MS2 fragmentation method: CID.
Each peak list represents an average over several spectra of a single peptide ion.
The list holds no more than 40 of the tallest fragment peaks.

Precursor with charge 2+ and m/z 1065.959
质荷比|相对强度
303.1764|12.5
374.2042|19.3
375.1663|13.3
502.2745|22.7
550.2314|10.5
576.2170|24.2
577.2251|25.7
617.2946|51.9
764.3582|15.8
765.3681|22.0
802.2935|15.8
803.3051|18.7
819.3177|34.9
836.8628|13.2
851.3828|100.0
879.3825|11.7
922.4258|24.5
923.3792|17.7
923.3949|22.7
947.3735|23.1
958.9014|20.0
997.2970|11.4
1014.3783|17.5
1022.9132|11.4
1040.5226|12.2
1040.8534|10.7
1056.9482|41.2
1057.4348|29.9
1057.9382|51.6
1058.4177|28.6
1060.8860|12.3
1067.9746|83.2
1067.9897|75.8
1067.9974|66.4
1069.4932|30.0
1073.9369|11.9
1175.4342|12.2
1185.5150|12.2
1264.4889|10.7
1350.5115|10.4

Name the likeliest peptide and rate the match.
TNASSDGWQDFASFDQAQR
Match probability: 0.99

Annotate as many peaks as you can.
y2 = 303.1764 | y3 = 374.2042 | y4 = 502.2745 | b6 = 576.2170 | WQDF internal = 577.2251 | y5 = 617.2946 | y6 = 764.3582 | b8-NH3 = 802.2935 | b8 = 819.3177 | y7 = 851.3828 | y15^2 = 879.3825 | y8 = 922.4258 | b9 = 947.3735 | p-H2O^2 = 1056.9482 | p-NH3^2 = 1057.4348 | p-NH3^2 13C = 1057.9382 | y9 = 1069.4932 | b13-NH3 = 1350.5115

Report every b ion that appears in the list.
b6, b8 and b9.